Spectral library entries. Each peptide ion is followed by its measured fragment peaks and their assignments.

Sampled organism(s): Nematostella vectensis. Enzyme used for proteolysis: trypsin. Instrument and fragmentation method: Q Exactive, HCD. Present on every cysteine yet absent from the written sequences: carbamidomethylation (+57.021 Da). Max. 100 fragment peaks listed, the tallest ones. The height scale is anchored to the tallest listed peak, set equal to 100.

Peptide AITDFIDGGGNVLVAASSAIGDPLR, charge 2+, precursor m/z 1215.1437
(175.1193 11%) y1
(185.1283 11%) b2
(215.1392 2%) int(IT)
(217.0813 3%) int(TD)
(226.1187 2%)
(229.1175 2%) int(ID)
(260.1967 2%)
(263.1028 4%) int(DF)
(286.1747 2%) b3
(287.1756 4%)
(332.1956 2%)
(364.1490 11%) int(TDF)
(368.2273 4%) y3-NH3
(376.1874 4%) int(DFI)
(383.1927 4%) b4-H2O
(385.2558 100%) y3
(385.2958 2%)
(392.1486 2%)
(401.2020 11%) b4
(418.2624 3%)
(435.1879 14%)
(447.2216 3%)
(449.2392 2%)
(459.2238 2%)
(477.2332 6%) int(ITDF)
(483.1851 2%)
(498.2906 4%)
(500.2099 4%)
(500.2803 4%) y4
(502.2644 4%)
(503.2522 4%)
(520.2779 14%) a5
(522.2906 2%)
(530.2596 7%) b5-H2O
(548.2727 29%) b5
(557.3049 31%) y5
(559.2975 2%)
(567.3115 4%)
(592.2613 6%)
(596.2733 4%)
(613.2916 2%)
(616.3405 3%)
(633.3596 2%) a6
(643.3453 4%) b6-H2O
(661.3577 9%) b6
(670.3859 11%) y6
(680.3990 6%)
(741.4254 9%) y7
(743.3495 2%)
(776.3755 5%) b7
(792.3472 5%)
(828.4598 14%) y8
(849.3796 2%)
(915.4885 31%) y9
(976.4376 5%)
(986.5256 33%) y10
(988.5016 2%)
(1039.5380 2%) y11-H2O
(1044.4725 4%) b11-NH3
(1057.5631 73%) y11
(1061.5009 7%) b11
(1062.4880 4%)
(1072.4948 2%)
(1089.5170 2%)
(1117.5575 6%)
(1118.5623 6%)
(1119.5795 2%)
(1142.5532 5%) b12-H2O
(1143.5470 7%) b12-NH3
(1156.6321 36%) y12
(1160.5607 19%) b12
(1171.7367 2%)
(1172.7231 5%)
(1198.6992 4%)
(1206.6083 4%) precursor-NH3^2+
(1207.6300 2%)
(1228.6173 2%)
(1255.6486 2%) b13-H2O
(1256.6232 2%) b13-NH3
(1269.7175 48%) y13
(1273.6382 4%) b13
(1322.6371 4%)
(1342.6838 12%)
(1368.7839 12%) y14
(1372.6921 4%) b14
(1414.6984 2%)
(1480.7485 4%)
(1482.8081 8%) y15
(1484.7825 5%)
(1539.8342 12%) y16
(1541.8337 2%)
(1596.8630 12%) y17
(1598.8600 2%)
(1613.8047 2%)
(1653.8912 26%) y18
(1655.8722 8%)
(1751.9001 4%) y19-NH3
(1768.9263 36%) y19
(1881.9945 13%) y20
(1884.0116 5%)
Estimated confidence: secure

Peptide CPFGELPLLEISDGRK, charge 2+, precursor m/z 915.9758
(129.1023 6%) y1-H2O
(133.0432 7%) a1
(136.0757 11%)
(155.0815 18%)
(167.0814 4%)
(171.1134 5%)
(187.1074 5%)
(200.1394 5%)
(217.1334 4%)
(228.1343 8%)
(230.0954 7%) a2
(232.1400 5%)
(245.1291 4%)
(258.0907 8%) b2
(268.1659 7%)
(272.1240 8%)
(286.1400 23%)
(288.2028 9%)
(300.1538 5%) int(GEL)
(302.1500 5%) int(PFG)
(334.1395 8%) int(FGE)
(341.2184 9%)
(343.1609 4%)
(357.2136 10%)
(360.2352 25%) y3
(388.1323 5%)
(397.2097 8%) int(GELP)
(404.1838 4%)
(405.1585 36%) b3
(416.2982 31%)
(431.1924 12%) int(PFGE)
(435.1860 4%)
(445.1532 5%)
(462.1810 8%) b4
(469.2804 5%)
(482.1970 4%)
(512.2358 7%)
(544.2795 6%) y5-H2O
(547.2863 4%)
(561.2906 4%)
(562.2974 12%) y5
(563.2200 5%)
(564.3288 7%) y10^2+
(573.2108 5%) b5-H2O
(574.1937 9%)
(588.3469 6%)
(591.2228 28%) b5
(615.8215 4%)
(623.8245 20%)
(624.3261 31%)
(624.8279 36%)
(659.2849 4%)
(675.3773 11%) y6
(676.3055 15%)
(686.2980 4%) b6-H2O
(704.3068 24%) b6
(735.4168 15%)
(787.4307 6%) y14^2+
(804.4219 11%) y7
(834.4117 7%) b15-NH3^2+
(835.4143 8%)
(835.9614 7%) y15^2+
(836.4557 8%) y15^2+ M+1
(843.4160 5%)
(850.4370 5%)
(851.4454 10%)
(898.4474 4%)
(906.9686 20%) precursor-H2O^2+
(907.4656 25%) precursor-NH3^2+
(947.4783 5%)
(948.4976 8%)
(979.4854 6%)
(980.4875 8%)
(981.5041 7%)
(999.5461 15%)
(1000.5349 5%)
(1012.5398 6%)
(1030.5868 4%) y9
(1093.5747 4%)
(1098.0681 6%)
(1098.5685 13%)
(1109.6309 7%) y10-H2O
(1110.6185 7%) y10-NH3
(1112.5858 5%)
(1119.5437 6%)
(1127.6420 100%) y10
(1150.5941 8%)
(1240.7281 21%) y11
(1246.6412 19%)
(1247.6459 36%)
(1248.6487 39%)
(1369.7682 7%) y12
(1381.6750 5%)
(1382.6847 12%)
(1383.6793 15%)
(1417.7585 4%)
(1426.7916 19%) y13
(1495.7549 7%)
(1496.7676 9%)
(1573.8556 10%) y14
Estimated confidence: secure

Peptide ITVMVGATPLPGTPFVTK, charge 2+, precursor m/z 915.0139
(129.1023 17%) y1-H2O
(130.0862 9%) y1-NH3
(136.0758 12%)
(143.0816 20%)
(147.1128 12%) y1
(159.0921 10%)
(169.1342 8%)
(173.1286 8%) int(TV-CO)
(175.1192 6%)
(183.1494 16%) int(PL-CO)
(187.1441 5%) a2
(197.1285 37%) b2-H2O
(201.1234 14%) int(TV)
(203.1211 12%) int(VM-CO)
(211.1441 10%) int(PL)
(214.1187 18%)
(215.1390 13%) b2
(228.1349 7%) int(VGA)
(231.1162 21%) int(VM)
(242.1501 13%)
(245.1290 10%) int(PF)
(248.1611 11%) y2
(251.1756 5%)
(256.1292 6%) int(PGT)
(267.1093 9%)
(283.1401 9%)
(296.1968 67%) b3-H2O
(310.1150 18%)
(310.1755 7%)
(311.1718 9%)
(314.1513 7%) int(TVM-H2O)
(314.2068 26%) b3
(332.1638 19%) int(TVM)
(333.1924 15%)
(341.1461 7%)
(341.2179 6%)
(344.1964 10%) int(PFV)
(347.2288 6%) y3
(369.2500 11%)
(371.1756 6%)
(395.2652 6%)
(404.1246 6%)
(413.2210 14%)
(417.2536 9%) a4
(423.2606 6%)
(427.2372 17%) b4-H2O
(431.2336 18%) int(TVMV)
(442.2115 8%)
(445.2469 28%) b4
(460.2229 7%)
(470.2433 11%)
(473.1762 13%)
(517.2078 6%)
(518.2646 11%)
(519.2604 7%)
(522.2662 7%)
(526.3085 12%) b5-H2O
(533.2741 8%)
(541.2776 14%)
(544.3168 6%) b5
(555.2902 7%)
(591.3500 57%) y5
(593.2978 12%)
(594.3127 5%)
(599.3222 9%) int(PGTPFV)
(620.2448 8%)
(624.3181 6%)
(642.3223 6%)
(654.3647 7%) b7-H2O
(656.3525 6%)
(713.3536 9%)
(722.3501 10%)
(737.4025 6%)
(755.4153 6%) b8-H2O
(828.4656 8%) y8-H2O
(846.4714 81%) y8
(865.3713 9%)
(865.8755 11%)
(892.9175 7%)
(893.4041 7%)
(899.4170 10%)
(956.9726 8%)
(959.5546 6%) y9
(1028.4861 7%)
(1036.9891 12%)
(1038.6097 9%)
(1039.5963 6%)
(1056.6088 100%) y10
(1062.9824 10%)
(1115.5377 7%)
(1139.6346 7%)
(1157.6586 28%) y11
(1159.6204 26%)
(1228.6932 10%) y12
(1267.7095 10%) y13-H2O
(1285.7173 51%) y13
(1312.5850 6%)
(1384.7902 13%) y14
(1443.6873 11%)
(1520.6132 9%)
Estimated confidence: secure

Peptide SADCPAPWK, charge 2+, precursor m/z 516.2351
(72.0814 21%)
(73.4240 23%)
(73.4287 8%)
(73.4317 7%)
(73.4349 3%)
(84.0450 2%)
(84.0814 13%) imm. K-NH3
(84.4202 2%)
(86.0971 37%)
(87.0559 11%)
(88.0397 2%) imm. D
(97.9355 2%)
(101.0713 3%)
(102.0549 2%)
(104.0527 2%)
(104.9888 2%)
(106.6706 2%)
(110.0715 13%)
(120.0807 8%)
(127.0872 2%)
(129.1020 18%) y1-H2O
(130.0861 10%) y1-NH3
(131.0816 100%) a2
(131.1181 4%)
(133.0434 19%) imm. C(cam)
(133.0608 28%)
(136.0757 8%)
(145.0969 8%)
(147.1128 24%) y1
(159.0765 68%) b2
(159.0900 5%) imm. W
(169.0975 2%) int(PA)
(173.0918 11%)
(175.1191 4%)
(185.0896 2%)
(187.0716 3%) int(AD)
(187.1440 2%)
(199.1807 2%)
(204.1345 2%)
(207.1124 8%)
(227.3708 2%)
(235.1080 3%)
(239.6310 2%)
(248.0702 7%) int(DC-CO)
(252.0384 2%)
(256.1431 4%) int(PW-CO)
(257.0971 2%)
(257.1229 4%)
(259.0392 4%)
(260.1074 3%)
(260.1982 2%)
(274.1001 19%) b3
(276.0642 18%) int(DC)
(280.1638 2%)
(284.1400 20%) int(PW)
(291.1294 12%)
(299.6720 2%) y5^2+
(302.1497 4%)
(316.1637 2%) y2-NH3
(329.1299 2%) int(CPA)
(333.1910 7%) y2
(342.2124 8%)
(347.1015 2%) int(ADC)
(352.1952 2%)
(355.7014 10%)
(369.2231 7%)
(371.2306 2%)
(372.7079 2%)
(373.1914 2%)
(379.6855 10%) y6^2+
(430.2447 59%) y3
(434.1342 3%) b4
(441.6945 3%)
(482.3086 3%)
(500.2567 7%)
(501.2802 8%) y4
(506.3351 3%)
(561.2961 2%)
(584.2845 3%)
(598.2517 2%)
(598.3348 53%) y5
(618.1008 2%)
(621.1273 2%)
(660.3732 2%)
(672.1749 2%)
(710.3957 7%)
(741.3498 2%)
(758.3593 18%) y6
(797.4282 2%)
(873.3940 14%) y7
(954.3960 2%)
Estimated confidence: secure

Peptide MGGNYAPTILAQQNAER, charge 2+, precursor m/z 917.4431
(129.1017 1%)
(133.0425 1%)
(136.0753 5%) imm. Y
(137.8427 2%)
(137.8542 5%)
(137.9649 2%)
(147.1130 2%)
(175.1191 7%) y1
(181.0970 1%) int(PT-H2O)
(189.0687 1%) b2
(199.1072 1%) int(PT)
(201.0868 2%) int(AE)
(213.0865 5%)
(216.0971 1%)
(229.0928 4%) int(GGN)
(231.0963 3%)
(246.0902 2%) b3
(250.1184 2%) int(NY-CO)
(278.1125 1%) int(NY)
(287.1017 1%)
(288.2017 2%)
(294.1811 1%) int(PTI-H2O)
(308.1596 3%)
(312.1902 2%) int(PTI)
(315.1087 2%)
(326.1706 7%)
(335.1342 2%) int(GNY)
(343.1029 1%) b4-NH3
(344.1816 2%)
(349.1499 1%) int(NYA)
(360.1329 7%) b4
(361.1499 1%)
(364.1601 3%)
(386.1489 3%)
(389.1457 1%)
(392.1545 4%) int(GGNY)
(397.2093 2%)
(402.1772 1%)
(415.2170 3%)
(418.1726 9%)
(425.2724 1%) int(PTIL)
(430.1699 10%)
(446.1667 12%)
(456.1880 3%)
(463.1907 5%)
(474.3036 1%)
(478.1752 6%)
(484.1810 4%)
(489.2411 3%) y4
(495.2006 4%) a5
(501.2085 12%)
(501.2745 1%)
(506.1696 4%) b5-NH3
(516.2722 1%)
(521.2154 1%)
(523.1968 5%) b5
(548.2359 1%)
(549.2116 12%)
(566.2364 4%) a6
(576.2205 1%) b6-H2O
(577.2074 10%) b6-NH3
(594.2327 8%) b6
(617.2984 3%) y5
(620.8340 4%) y11^2+
(703.4109 3%)
(741.3497 1%)
(745.3568 7%) y6
(816.3952 15%) y7
(908.9404 1%) precursor-NH3^2+
(913.5460 13%)
(929.4768 20%) y8
(1014.5870 4%)
(1042.5598 6%) y9
(1075.5977 9%)
(1128.6365 5%)
(1143.6052 3%) y10
(1222.6433 3%) y11-H2O
(1223.6422 5%) y11-NH3
(1239.6721 1%)
(1240.6636 100%) y11
(1257.6764 3%)
(1290.6764 5%)
(1291.6978 2%)
(1311.7009 21%) y12
(1328.7080 1%)
(1329.7161 2%)
(1419.7332 2%)
(1474.7742 4%) y13
Estimated confidence: probable